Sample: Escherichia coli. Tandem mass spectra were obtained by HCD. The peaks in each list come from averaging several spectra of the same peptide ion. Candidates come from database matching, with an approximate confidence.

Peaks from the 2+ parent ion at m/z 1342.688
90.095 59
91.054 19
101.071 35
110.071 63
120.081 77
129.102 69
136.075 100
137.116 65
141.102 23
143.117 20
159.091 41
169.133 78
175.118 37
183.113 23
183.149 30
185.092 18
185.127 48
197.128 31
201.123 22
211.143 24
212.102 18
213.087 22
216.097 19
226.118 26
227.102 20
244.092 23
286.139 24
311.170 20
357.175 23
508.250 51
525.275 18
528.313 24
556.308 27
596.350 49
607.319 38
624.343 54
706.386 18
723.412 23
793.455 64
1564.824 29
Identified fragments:
immonium F	120.081
a1	129.102
y7	793.455
y1	175.118
y15	1564.824
First choice: K[+27.9949]GNANVVFFDGITAGEKDFSTLVAR
Chance of being right: 0.55
Next best: another sequence or form, probability 0.45